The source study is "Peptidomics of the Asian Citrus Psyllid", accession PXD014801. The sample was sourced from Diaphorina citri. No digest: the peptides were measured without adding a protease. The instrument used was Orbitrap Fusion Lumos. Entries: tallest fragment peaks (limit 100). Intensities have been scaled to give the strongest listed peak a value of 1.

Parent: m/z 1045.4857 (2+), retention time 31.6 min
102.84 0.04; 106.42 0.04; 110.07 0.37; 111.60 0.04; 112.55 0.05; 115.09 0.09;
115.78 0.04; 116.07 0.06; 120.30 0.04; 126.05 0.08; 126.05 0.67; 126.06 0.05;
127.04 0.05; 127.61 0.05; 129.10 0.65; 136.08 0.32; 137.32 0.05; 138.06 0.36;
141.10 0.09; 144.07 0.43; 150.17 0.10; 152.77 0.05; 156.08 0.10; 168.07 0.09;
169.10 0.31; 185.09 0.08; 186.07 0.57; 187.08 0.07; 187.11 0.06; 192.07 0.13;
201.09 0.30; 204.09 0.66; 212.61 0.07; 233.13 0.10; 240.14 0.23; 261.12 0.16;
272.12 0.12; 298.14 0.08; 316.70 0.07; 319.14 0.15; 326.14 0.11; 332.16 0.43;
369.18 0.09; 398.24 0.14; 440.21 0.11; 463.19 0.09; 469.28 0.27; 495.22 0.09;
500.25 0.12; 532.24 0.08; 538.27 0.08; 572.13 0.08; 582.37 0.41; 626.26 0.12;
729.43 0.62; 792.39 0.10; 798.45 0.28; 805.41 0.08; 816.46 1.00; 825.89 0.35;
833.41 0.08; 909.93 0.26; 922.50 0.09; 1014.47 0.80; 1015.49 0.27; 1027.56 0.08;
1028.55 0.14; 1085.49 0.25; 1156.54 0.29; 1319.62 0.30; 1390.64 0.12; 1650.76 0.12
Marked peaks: 319.14 y2 | 463.19 y4 | 626.26 y5 | 1014.47 y8 | 1085.49 y9 | 1156.54 y10 | 1319.62 y11 | 1390.64 y12 | 1650.76 y14 | 825.89 y14^2+ | 909.93 y16^2+ | 201.09 b2 | 272.12 b3 | 369.18 b4 | 440.21 b5 | 240.14 internal APA | 298.14 internal EAP | 332.16 internal APY | 495.22 internal PYAY | 500.25 internal PAPYA | 110.07 imm. H | 136.08 imm. Y
Matches:
#1 AEAPAPYAYAAPKYYGSHY	99%
Molecular formula: C100H132N22O28
Theoretical neutral mass: 2088.9581 Da
Precursor mass error: -0.6 ppm
Share of listed intensity explained: 35%
Cleavages seen: 12 of 18
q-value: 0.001
Source protein: Pupal cuticle protein-like (LOC103514032, A0A1S4EH50)
Location: 404-422
Observed mass: 2088.957 Da